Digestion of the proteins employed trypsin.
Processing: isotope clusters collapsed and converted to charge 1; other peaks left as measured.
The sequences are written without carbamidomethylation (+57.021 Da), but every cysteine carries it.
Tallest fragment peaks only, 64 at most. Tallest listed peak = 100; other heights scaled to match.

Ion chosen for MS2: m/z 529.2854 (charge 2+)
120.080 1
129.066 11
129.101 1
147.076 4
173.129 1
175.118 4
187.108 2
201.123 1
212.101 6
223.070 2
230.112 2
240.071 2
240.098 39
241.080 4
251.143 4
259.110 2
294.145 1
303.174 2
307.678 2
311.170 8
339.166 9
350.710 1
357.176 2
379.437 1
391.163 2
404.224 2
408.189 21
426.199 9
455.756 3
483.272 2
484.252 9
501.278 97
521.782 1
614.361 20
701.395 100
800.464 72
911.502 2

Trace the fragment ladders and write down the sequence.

The neutral mass calculated from the precursor m/z 529.2854 and charge 2+ is 1056.556 Da.

Reading from the C-terminal end, the y series starts at water plus a proton (19.018):
y1 175.118: +156.100 = R
y2 303.174: +128.056 = Q
y3 404.224: +101.050 = T
y4 501.278: +97.054 = P
y5 614.361: +113.083 = L/I
y6 701.395: +87.034 = S
y7 800.464: +99.069 = V
Interval from the last y ion to the full peptide (MH+): 257.10 = a gap that fits A + W, or C(+57.02) + P, or E + Q (order open)

Result: <257.10>VSLPTQR, incomplete where a mass is shown. Read L as L or I.

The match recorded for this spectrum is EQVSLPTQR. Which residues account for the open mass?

EQ weighs 257.101, for the gap of 257.10.
Calculated mass 1056.556 Da; observed 1056.556 Da.

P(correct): 99%
Peak identities: 173.129 internal SL-CO | 175.118 y1 | 187.108 internal VS | 201.123 internal SL | 230.112 a2 | 240.098 b2-H2O | 241.080 b2-NH3 | 251.143 y4 2+ | 303.174 y2 | 339.166 b3-H2O | 357.176 b3 | 404.224 y3 | 426.199 b4-H2O | 455.756 y8-H2O 2+ | 483.272 y4-H2O | 484.252 y4-NH3 | 501.278 y4 | 614.361 y5 | 701.395 y6 | 800.464 y7 | 911.502 y8-NH3